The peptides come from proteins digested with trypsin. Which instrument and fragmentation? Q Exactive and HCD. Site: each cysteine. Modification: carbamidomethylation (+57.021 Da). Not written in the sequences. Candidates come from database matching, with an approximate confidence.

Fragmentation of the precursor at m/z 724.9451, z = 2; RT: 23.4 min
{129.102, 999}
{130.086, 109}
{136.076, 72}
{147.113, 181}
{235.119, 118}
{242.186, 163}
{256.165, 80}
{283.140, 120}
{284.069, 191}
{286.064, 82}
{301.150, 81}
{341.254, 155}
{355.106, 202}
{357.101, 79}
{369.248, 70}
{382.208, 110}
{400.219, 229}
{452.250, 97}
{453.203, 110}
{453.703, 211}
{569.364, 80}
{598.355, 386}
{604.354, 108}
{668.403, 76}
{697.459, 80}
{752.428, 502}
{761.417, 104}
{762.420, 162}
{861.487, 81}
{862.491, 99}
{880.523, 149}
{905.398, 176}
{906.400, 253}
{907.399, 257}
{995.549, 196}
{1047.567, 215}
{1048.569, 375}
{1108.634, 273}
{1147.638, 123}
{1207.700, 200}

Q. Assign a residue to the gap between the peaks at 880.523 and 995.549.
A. The separation is 115.026, consistent with aspartate (D) at residue mass 115.027.

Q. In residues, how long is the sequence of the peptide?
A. 14 residues long.

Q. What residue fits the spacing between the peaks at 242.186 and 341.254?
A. The match is valine (V): gap 99.068, residue mass 99.068.

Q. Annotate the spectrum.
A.
mz,ion
147.113,y1
598.355,y6
752.428,y8
880.523,y9
995.549,y10
1108.634,y11
1207.700,y12
604.354,y12 2+
668.403,y13 2+
242.186,b2
341.254,b3
569.364,b5
697.459,b6
129.102,y1-H2O
130.086,y1-NH3
452.250,int. PPASV

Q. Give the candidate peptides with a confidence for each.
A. LKVLDKPGPPASVK
Confidence in the match: 0.99

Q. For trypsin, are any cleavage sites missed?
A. It contains 1, located after K2.

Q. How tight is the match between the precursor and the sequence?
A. Calculated m/z: 724.9454; error: -0.4 ppm.

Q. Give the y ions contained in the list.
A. y1, y6, y8, y9, y10, y11, y12 and y13.

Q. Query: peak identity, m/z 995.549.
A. m/z 995.549 is assigned as y10, that is, the last 10 residues (DKPGPPASVK), charge 1+.